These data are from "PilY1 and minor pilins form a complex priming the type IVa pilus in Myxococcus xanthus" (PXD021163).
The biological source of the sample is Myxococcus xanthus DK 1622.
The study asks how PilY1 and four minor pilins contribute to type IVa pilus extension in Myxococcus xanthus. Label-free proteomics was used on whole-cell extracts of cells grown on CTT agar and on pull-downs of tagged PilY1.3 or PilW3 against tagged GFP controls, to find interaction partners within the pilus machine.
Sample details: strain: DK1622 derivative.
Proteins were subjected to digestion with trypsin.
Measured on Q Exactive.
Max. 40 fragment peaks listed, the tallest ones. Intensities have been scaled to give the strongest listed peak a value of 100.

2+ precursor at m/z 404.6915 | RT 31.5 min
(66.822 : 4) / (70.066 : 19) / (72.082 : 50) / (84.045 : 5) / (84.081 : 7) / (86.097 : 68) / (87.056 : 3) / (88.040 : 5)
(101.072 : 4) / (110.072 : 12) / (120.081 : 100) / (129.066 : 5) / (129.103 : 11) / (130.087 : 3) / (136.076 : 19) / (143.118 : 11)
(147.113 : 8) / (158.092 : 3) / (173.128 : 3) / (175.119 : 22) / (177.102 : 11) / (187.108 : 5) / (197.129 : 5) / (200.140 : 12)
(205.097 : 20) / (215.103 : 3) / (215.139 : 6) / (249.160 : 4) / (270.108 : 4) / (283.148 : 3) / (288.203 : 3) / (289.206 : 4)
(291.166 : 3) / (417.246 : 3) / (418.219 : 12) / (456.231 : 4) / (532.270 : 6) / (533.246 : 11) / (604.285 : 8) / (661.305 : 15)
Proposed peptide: FGAN[Deamidated]GWR
Estimated probability: 99%
PTMs: deamidation on N4
Calculated mass: 807.3664 Da
Bonds covered: 5 of 6
Organism: Myxococcus xanthus
Observed mass: 807.368 Da
Assigned peaks: 120.081 immonium F, 158.092 y1-NH3, 175.119 y1, 177.102 a2, 205.097 b2, 418.219 y3, 533.246 y4, 604.285 y5, 661.305 y6